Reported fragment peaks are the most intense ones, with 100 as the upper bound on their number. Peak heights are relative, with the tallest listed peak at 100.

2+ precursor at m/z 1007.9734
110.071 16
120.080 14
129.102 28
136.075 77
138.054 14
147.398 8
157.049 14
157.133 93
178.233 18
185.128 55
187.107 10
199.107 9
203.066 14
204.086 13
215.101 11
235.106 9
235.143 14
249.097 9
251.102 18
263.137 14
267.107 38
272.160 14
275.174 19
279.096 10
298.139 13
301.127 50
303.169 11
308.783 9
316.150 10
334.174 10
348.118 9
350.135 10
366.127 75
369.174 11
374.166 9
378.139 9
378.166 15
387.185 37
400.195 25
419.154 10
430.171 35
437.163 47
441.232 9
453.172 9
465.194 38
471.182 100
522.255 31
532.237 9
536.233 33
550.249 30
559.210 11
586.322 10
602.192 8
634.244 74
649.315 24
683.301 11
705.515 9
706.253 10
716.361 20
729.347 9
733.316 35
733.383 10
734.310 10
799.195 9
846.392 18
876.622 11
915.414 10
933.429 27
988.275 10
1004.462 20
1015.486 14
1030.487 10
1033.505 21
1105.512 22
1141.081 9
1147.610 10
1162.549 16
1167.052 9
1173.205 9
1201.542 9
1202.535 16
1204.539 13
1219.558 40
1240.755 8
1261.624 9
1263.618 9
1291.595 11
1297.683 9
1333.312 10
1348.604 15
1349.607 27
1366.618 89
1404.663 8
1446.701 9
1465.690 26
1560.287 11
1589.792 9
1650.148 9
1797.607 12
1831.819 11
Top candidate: AISDYVFNTASLVYHEEG - 0.99
Chemical formula: C91H131N21O31; Theoretical neutral mass: 2013.9320 Da; Precursor mass error: +0.1 ppm; Explained intensity: 67%; Backbone bonds with an ion: 13 of 17; Protein: Lipopolysaccharide-binding protein (LBP, P18428); Location: 280-297; Stretches of unproven order: A1-I2, H15-G18
Marked peaks:
110.07: imm H
120.08: imm F
136.08: imm Y
157.13: a2
185.13: b2
203.07: internal-SD
235.14: internal-YV-CO
249.10: internal-HE-H2O
251.10: internal-DY-CO
263.14: internal-YV
267.11: internal-HE
272.16: b3
279.10: internal-DY
298.14: internal-ISD-H2O
301.13: internal-YH
316.15: internal-ISD
348.12: internal-SDY-H2O
366.13: internal-SDY
369.17: b4-H2O
374.17: internal-NTAS
378.17: internal-DYV
387.19: b4
400.20: internal-VYH
430.17: internal-YHE
453.17: y4-H2O
465.19: internal-SDYV
471.18: y4
522.26: a5
532.24: b5-H2O
550.25: b5
559.21: internal-YHEE
634.24: y5
649.32: b6
733.32: y6
846.39: y7
915.41: y8-H2O
933.43: y8
1004.46: y9
1105.51: y10
1201.54: y11-H2O
1202.54: y11-NH3
1219.56: y11
1348.60: y12-H2O
1349.61: y12-NH3
1366.62: y12
1465.69: y13

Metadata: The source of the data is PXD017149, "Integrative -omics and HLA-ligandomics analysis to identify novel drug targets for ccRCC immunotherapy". The specimen is from Homo sapiens. Sample details: material: tumor tissue; clinical group: clear cell renal cell carcinoma; extract: HLA class II peptides (Tü39 and L243 immunoprecipitation). Protease treatment was omitted before the peptides were measured. The mass spectrometer used was LTQ Orbitrap, with HCD as the fragmentation method.